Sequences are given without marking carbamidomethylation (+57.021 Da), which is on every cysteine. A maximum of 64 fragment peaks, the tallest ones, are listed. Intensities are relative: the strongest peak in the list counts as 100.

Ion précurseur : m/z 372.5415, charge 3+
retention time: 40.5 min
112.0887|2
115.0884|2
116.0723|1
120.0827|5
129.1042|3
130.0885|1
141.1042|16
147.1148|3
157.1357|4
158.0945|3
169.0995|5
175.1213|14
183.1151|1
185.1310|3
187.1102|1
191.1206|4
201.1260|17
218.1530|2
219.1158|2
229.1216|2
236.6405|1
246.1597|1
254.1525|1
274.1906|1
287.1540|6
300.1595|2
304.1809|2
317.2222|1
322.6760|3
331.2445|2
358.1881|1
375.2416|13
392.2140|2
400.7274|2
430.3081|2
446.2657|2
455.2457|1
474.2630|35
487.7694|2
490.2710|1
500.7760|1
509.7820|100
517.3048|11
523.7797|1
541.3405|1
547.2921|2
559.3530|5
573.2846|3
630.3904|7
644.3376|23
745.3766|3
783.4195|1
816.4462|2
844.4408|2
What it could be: {"PAFRPGDTVR": "99%"}
Mods: none
Formula: C49H78N16O14
Precursor error: +12.8 ppm
Bonds covered: 9 of 9
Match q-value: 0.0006
Taxon: Carnobacterium maltaromaticum
Precursor neutral mass: 1114.603 Da
Specificity: one end was not made by the enzyme
Peak labels:
112.0887: immonium R-NH3
120.0827: immonium F
141.1042: a(2)
158.0945: y(1)-NH3
169.0995: b(2)
175.1213: y(1)
183.1151: int(TV-H2O)
191.1206: int(AF-CO)
201.1260: int(TV)
219.1158: int(AF)
236.6405: b(4)^2
274.1906: y(2)
304.1809: int(FR)
322.6760: y(6)^2
375.2416: y(3)
392.2140: y(7)-NH3^2
400.7274: y(7)^2
455.2457: b(4)-NH3
474.2630: y(8)^2
490.2710: y(4)
500.7760: y(9)-H2O^2
509.7820: y(9)^2
547.2921: y(5)
783.4195: y(7)-NH3

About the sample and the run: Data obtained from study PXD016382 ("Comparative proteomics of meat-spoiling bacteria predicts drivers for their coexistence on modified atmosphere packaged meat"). The sample: material: bacterial cells; medium: meat simulation medium; time: exponential growth phase. Digestion was done with trypsin. The measurements used Q Exactive HF-X as the mass spectrometer and HCD for fragmentation.